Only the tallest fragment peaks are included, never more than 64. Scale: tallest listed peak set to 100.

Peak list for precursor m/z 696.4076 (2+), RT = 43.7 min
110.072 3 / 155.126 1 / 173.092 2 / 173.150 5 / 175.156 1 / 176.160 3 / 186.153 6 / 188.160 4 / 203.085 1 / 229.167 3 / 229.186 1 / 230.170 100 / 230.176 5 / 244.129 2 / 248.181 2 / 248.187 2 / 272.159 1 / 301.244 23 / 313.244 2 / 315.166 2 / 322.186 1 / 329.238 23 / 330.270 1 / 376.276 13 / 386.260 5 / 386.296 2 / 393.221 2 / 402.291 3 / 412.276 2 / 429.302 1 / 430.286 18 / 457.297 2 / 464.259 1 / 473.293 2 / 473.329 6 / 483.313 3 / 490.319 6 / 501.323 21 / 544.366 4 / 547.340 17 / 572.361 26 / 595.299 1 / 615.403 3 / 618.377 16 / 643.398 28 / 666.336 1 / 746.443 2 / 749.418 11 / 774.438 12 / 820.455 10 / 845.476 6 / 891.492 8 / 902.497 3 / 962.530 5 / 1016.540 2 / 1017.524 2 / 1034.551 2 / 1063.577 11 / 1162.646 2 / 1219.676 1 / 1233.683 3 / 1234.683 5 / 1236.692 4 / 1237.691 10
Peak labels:
376.276,y1 +K(tmt)
490.319,y2 +N
547.340,y3 +G
618.377,y4 +A
749.418,y5 +M
820.455,y6 +A
891.492,y7 +A
962.530,y8 +A
1063.577,y9 +T
329.238,b1 +(tmt)-V
430.286,b2 +T
501.323,b3 +A
572.361,b4 +A
643.398,b5 +A
774.438,b6 +M
845.476,b7 +A
902.497,b8 +G
1016.540,b9 +N
473.293,y2-NH3
412.276,b2-H2O
483.313,b3-H2O
301.244,a1
402.291,a2
473.329,a3
544.366,a4
615.403,a5
746.443,a6
173.092,TA internal
203.085,AM internal
244.129,TAA internal
315.166,TAAA internal
230.170,whole tag
Possible sequences:
#1 (tmt)-VTAAAMAGNK(tmt) (0.99)
PTMs: a TMT 6/10/11-plex tag on the N-terminus and a TMT 6/10/11-plex tag on K10; Molecular formula: C54[13C]8H108N14[15N]2O17S; Calculated mass: 1390.8008 Da; Error: -0.1 ppm; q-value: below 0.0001; Neutral mass: 1390.801 Da

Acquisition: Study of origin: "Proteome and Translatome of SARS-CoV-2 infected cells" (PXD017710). Derived from Homo sapiens. Conditions of this sample: run type: fraction series; material: cells; fraction: 6. Protease used: trypsin. Mass spectrometer: Q Exactive HF. Fragmentation method: HCD.